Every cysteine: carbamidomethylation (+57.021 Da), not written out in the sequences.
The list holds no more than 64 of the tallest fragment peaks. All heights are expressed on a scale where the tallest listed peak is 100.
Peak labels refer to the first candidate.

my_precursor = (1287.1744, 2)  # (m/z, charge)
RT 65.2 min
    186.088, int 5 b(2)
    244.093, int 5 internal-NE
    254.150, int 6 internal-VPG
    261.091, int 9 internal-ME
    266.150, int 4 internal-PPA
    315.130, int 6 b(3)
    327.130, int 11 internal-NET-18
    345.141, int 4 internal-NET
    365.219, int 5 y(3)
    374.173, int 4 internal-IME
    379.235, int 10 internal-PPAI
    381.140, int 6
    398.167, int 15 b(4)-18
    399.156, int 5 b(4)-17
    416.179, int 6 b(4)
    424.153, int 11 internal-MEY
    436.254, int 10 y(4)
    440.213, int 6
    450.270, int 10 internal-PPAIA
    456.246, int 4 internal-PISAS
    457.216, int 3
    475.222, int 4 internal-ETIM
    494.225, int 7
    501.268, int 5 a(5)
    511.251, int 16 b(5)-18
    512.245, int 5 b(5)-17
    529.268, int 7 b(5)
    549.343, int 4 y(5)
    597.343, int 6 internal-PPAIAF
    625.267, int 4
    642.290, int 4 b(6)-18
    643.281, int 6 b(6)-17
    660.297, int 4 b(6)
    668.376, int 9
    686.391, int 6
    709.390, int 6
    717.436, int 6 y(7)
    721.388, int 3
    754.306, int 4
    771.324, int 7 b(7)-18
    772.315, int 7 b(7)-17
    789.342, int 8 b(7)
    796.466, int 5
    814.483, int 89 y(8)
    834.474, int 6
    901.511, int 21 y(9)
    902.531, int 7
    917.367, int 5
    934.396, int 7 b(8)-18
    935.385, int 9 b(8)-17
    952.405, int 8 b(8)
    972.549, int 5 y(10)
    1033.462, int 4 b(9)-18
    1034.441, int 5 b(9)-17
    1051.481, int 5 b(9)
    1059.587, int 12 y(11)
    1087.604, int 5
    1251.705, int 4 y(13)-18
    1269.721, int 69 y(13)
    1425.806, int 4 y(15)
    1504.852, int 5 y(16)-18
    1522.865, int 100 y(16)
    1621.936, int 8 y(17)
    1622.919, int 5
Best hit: ANETIMEYVPGVPISASPPAIAFAK
ID confidence: 0.99
Also possible: nothing close
PTMs: none
Molecular formula: C118H185N27O35S
Monoisotopic mass: 2572.3247 Da
Matched intensity: 87%
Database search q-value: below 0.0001
Neutral mass: 2572.334 Da
Stretches of unproven order: A1-N2, G11-V12, P13-I14, P19-A20, F23-K25

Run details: The sample was taken from Streptomyces peucetius subsp. caesius. Digestion protease: trypsin. For these measurements the instrument was Q Exactive HF and fragmentation was done by HCD.